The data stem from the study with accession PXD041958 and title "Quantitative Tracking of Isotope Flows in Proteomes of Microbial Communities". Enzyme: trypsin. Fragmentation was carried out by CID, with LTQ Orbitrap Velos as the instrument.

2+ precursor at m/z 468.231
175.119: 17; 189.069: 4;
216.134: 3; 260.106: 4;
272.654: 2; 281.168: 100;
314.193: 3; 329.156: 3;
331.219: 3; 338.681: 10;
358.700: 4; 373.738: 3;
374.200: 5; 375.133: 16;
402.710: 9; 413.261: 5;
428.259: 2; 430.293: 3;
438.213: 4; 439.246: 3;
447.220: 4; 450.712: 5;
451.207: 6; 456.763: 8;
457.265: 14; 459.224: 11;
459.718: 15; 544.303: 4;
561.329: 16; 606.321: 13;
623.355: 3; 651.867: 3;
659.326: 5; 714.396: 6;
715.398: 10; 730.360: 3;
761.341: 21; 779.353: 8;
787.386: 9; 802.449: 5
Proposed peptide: MGAN(deam)MVRR
Conf.: 0.99
Elemental formula: C36H66N14O11S2; Theoretical neutral mass: 934.4477 Da; Share of listed intensity explained: 71%; Bond coverage: 6 of 7
Marked peaks: 175.119 is y(1); 189.069 is b(2); 260.106 is b(3); 272.654 is y(4)-NH3 2+; 281.168 is y(4) 2+; 314.193 is y(2)-NH3; 331.219 is y(2); 338.681 is y(5) 2+; 374.200 is y(6) 2+; 375.133 is b(4); 402.710 is y(7) 2+; 413.261 is y(3)-NH3; 459.224 is parent-H2O 2+; 459.718 is parent-NH3 2+; 544.303 is y(4)-NH3; 561.329 is y(4); 659.326 is y(5)-NH3; 730.360 is y(6)-NH3; 761.341 is b(7); 787.386 is y(7)-NH3